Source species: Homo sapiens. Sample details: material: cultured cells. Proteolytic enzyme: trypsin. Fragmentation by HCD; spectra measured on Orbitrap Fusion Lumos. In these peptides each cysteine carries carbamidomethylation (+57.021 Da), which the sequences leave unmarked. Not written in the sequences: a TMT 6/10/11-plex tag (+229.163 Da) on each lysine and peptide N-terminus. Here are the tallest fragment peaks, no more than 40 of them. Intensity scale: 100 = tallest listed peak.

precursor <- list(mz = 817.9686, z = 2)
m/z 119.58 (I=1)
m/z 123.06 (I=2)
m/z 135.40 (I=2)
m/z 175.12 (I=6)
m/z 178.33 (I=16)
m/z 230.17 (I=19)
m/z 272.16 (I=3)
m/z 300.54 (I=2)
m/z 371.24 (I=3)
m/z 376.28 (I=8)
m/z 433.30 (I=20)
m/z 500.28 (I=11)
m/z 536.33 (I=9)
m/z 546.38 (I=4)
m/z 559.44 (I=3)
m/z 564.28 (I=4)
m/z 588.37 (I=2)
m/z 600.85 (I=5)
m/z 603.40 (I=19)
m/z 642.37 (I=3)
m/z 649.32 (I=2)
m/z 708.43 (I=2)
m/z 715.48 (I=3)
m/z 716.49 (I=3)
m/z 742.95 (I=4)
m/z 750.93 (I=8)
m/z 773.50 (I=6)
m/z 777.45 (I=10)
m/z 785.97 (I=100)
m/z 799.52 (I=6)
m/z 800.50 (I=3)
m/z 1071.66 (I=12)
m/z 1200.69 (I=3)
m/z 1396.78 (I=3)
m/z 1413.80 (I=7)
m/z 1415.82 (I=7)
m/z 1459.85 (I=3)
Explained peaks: 175.12 = y1; 230.17 = tag ion; 371.24 = y3-CH4SO; 500.28 = y4-CH4SO; 536.33 = b5(2+); 559.44 = a1; 564.28 = y4; 600.85 = b6(2+); 715.48 = b2; 785.97 = precursor-CH4SO(2+); 1071.66 = b5; 1200.69 = b6
Candidate: KQLQDEM[Oxidation]LR (strong, 90%)
Bond coverage: 4 of 8
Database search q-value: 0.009
Protein: Prelamin-A/C (LMNA, P02545)
Position in protein: 181-189
Organism: Homo sapiens